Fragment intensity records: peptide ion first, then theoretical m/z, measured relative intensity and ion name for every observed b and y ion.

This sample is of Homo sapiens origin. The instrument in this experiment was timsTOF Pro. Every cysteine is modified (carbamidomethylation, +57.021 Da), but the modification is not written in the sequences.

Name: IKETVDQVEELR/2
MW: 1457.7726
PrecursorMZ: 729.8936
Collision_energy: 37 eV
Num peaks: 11
371.2289 963 b3
417.2456 726 y3
546.2882 999 y4
571.3450 490 b5
645.3566 418 y5
686.3719 872 b6
773.4152 182 y6
888.4421 400 y7
913.4989 400 b8
1042.5415 454 b9
1088.5582 182 y9

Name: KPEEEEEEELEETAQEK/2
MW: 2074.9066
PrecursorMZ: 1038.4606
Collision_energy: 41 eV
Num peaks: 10
475.2511 749 y4
484.2402 999 b4
576.2988 928 y5
613.2828 767 b5
705.3414 767 y6
742.3254 196 b6
871.3680 446 b7
947.4680 178 y8
1129.4531 553 b9
1371.5798 178 b11

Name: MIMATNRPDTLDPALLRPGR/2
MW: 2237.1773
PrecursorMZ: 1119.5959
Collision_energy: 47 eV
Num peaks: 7
245.1318 500 b2
329.1932 999 y3
548.2571 337 b5
879.5523 799 y8
1030.4808 175 b9
1208.7109 637 y11
1359.6395 162 b12

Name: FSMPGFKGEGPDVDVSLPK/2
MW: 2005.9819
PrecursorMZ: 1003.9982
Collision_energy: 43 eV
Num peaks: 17
244.1656 648 y2
357.2496 351 y3
366.1482 414 b3
444.2816 360 y4
463.2010 315 b4
520.2224 99 b5
543.3501 999 y5
658.3770 324 y6
667.2908 234 b6
757.4454 342 y7
795.3858 99 b7
852.4073 90 b8
872.4724 324 y8
969.5251 351 y9
1026.5466 99 y10
1212.6107 306 y12
1464.6464 198 b14

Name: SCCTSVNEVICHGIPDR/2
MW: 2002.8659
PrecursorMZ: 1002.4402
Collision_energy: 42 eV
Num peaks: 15
387.1987 999 y3
408.1006 379 b3
500.2827 538 y4
557.3042 363 y5
596.1803 159 b5
694.3631 575 y6
695.2487 439 b6
854.3937 310 y7
938.3342 166 b8
967.4778 500 y8
1037.4027 197 b9
1066.5463 98 y9
1195.5889 189 y10
1309.6317 76 y11
1408.7002 159 y12

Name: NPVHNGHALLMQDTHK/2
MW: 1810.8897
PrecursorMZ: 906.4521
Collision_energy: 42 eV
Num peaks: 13
311.1714 147 b3
448.2303 514 b4
500.2463 353 y4
562.2732 999 b5
619.2947 191 b6
628.3049 558 y5
756.3536 147 b7
759.3454 558 y6
872.4294 382 y7
985.5135 911 y8
1053.5588 367 b10
1056.5507 147 y9
1184.5994 309 b11

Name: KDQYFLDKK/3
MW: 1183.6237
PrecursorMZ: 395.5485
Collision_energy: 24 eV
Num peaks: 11
244.1292 999 b2
252.1630 288 y4^2
275.2078 721 y2
372.1878 443 b3
390.2347 917 y3
503.3188 566 y4
528.7717 525 y8^2
535.2511 844 b4
650.3872 340 y5
682.3195 103 b5
813.4505 113 y6